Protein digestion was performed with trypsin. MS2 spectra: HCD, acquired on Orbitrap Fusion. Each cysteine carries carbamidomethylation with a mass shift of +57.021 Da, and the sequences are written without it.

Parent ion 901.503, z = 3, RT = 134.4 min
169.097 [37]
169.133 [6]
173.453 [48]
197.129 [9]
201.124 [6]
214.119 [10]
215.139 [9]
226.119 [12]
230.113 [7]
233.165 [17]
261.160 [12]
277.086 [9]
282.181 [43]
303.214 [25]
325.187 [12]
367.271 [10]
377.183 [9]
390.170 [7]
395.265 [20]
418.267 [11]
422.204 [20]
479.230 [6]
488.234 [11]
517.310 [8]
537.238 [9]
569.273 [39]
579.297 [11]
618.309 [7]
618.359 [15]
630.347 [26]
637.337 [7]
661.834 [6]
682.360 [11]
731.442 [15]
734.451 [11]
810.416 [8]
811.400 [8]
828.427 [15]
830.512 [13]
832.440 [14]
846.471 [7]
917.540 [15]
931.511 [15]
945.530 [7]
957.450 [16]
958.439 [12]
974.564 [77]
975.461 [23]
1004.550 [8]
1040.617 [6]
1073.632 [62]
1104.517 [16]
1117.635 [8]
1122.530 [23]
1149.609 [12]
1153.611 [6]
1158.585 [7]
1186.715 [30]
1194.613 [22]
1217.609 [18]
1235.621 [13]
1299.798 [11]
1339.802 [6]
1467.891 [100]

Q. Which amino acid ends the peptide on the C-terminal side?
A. The residue is lysine (K).

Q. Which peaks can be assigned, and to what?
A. 303.214 -> y2 +RK, 517.310 -> y4 +VD, 618.359 -> y5 +T, 731.442 -> y6 +L, 830.512 -> y7 +V, 917.540 -> y8 +S, 974.564 -> y9 +G, 1073.632 -> y10 +V, 1186.715 -> y11 +I, 1299.798 -> y12 +L, 1467.891 -> y14 +PA, 734.451 -> y14(2+), 226.119 -> b2 +QP, 325.187 -> b3 +V, 828.427 -> b7, 975.461 -> b8 +M[+15.9949], 1122.530 -> b9 +F, 1235.621 -> b10 +I, 422.204 -> b4-17, 569.273 -> b5-17, 682.360 -> b6-17, 810.416 -> b7-18, 811.400 -> b7-17, 957.450 -> b8-18, 958.439 -> b8-17, 1104.517 -> b9-18, 1217.609 -> b10-18, 169.097 -> int. PA, 169.133 -> int. PV-28, 197.129 -> int. PV, 201.124 -> int. TV, 214.119 -> int. VN, 215.139 -> int. LT, 233.165 -> int. FL-28, 261.160 -> int. FL, 277.086 -> int. EM[+15.9949], 282.181 -> int. IPA, 390.170 -> int. LEM[+15.9949], 395.265 -> int. IPAL, 537.238 -> int. FLEM[+15.9949]

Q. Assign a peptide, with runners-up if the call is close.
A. QPVNFLEM[+15.9949]FIPALIVGSVLTVDRK, 0.99